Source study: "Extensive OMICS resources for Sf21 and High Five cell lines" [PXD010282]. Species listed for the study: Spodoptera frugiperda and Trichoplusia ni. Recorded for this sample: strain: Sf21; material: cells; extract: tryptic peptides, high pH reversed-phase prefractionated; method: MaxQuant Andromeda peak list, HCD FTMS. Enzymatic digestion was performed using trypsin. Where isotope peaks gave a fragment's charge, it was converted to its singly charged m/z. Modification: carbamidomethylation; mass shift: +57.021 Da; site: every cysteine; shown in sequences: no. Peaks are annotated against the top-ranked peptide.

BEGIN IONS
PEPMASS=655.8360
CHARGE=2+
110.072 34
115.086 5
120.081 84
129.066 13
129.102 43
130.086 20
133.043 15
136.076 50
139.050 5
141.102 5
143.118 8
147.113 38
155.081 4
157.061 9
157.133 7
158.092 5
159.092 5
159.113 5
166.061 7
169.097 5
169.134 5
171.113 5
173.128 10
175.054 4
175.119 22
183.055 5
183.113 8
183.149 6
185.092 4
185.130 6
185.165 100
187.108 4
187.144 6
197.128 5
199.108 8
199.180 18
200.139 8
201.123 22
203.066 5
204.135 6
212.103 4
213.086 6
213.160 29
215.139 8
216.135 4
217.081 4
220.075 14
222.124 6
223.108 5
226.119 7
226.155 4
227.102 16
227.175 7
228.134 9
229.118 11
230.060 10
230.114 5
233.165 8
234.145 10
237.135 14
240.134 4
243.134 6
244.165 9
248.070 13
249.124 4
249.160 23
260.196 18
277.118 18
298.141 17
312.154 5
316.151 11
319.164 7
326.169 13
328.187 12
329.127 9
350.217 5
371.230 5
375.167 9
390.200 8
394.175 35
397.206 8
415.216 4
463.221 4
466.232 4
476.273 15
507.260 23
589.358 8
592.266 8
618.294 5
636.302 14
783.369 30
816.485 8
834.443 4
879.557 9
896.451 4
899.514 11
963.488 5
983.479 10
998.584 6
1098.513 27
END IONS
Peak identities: 147.113 is y1 | 234.145 is y2 | 394.175 is y3 | 507.260 is y4 | 636.302 is y5 | 783.369 is y6 | 896.451 is y7 | 983.479 is y8 | 1098.513 is y9 | 213.160 is b2 | 328.187 is b3 | 415.216 is b4 | 129.102 is y1-H2O | 130.086 is y1-NH3 | 216.135 is y2-H2O | 618.294 is y5-H2O | 397.206 is b4-H2O | 185.165 is a2 | 298.141 is int. IDS-H2O | 316.151 is int. IDS | 390.200 is int. LFE | 463.221 is int. DSLF | 120.081 is imm. F | 133.043 is imm. C(cam)
Suggested sequence: VIDSLFELCSK, probability 99%
Mods: only the fixed ones
Calculated monoisotopic mass: 1309.6588 Da
Mass error: -1.0 ppm
Matched intensity: 45%
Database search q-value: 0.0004
Precursor neutral mass: 1309.657 Da